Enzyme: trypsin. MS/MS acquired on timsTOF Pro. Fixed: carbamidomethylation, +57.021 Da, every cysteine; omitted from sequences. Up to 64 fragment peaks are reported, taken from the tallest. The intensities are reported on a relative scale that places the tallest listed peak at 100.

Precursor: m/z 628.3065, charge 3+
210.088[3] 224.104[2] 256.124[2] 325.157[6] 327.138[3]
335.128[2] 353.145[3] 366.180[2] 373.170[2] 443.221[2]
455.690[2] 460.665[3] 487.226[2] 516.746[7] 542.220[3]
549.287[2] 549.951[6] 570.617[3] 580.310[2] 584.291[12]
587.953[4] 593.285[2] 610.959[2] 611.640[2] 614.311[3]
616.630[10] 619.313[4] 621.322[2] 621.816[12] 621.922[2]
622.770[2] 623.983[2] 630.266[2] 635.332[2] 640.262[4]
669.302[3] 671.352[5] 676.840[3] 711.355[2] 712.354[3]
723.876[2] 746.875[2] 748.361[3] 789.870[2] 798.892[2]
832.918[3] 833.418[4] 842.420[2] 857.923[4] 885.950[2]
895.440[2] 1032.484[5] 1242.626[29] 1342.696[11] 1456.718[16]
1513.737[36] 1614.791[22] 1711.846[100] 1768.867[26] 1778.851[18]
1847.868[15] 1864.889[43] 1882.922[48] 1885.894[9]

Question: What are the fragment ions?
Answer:
619.31	y5
748.36	y6 +E
895.44	y7 +F
1032.48	y8 +H
516.75	y8++
1242.63	y10 +PL
621.82	y10++
671.35	y11++ +V
1456.72	y12 +D
1513.74	y13 +G
1614.79	y14 +T
1711.85	y15 +P
1768.87	y16 +G
542.22	b6
798.89	y14-H2O++
353.15	b4-NH3
833.42	b9-H2O
373.17	int(TGDV)

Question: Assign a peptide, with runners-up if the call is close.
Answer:
* NGPTGDVPLHFEAELMR, probability 99%

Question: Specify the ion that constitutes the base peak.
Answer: The peak at m/z 1711.846 is y15: the last 15 residues (PTGDVPLHFEAELMR), charge 1+.

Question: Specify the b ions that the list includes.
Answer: b6.

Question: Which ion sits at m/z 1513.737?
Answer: m/z 1513.737 corresponds to y13, i.e. the last 13 residues (GDVPLHFEAELMR), charge 1+.

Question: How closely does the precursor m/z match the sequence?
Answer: A theoretical m/z of 628.3087 puts the error at -3.5 ppm.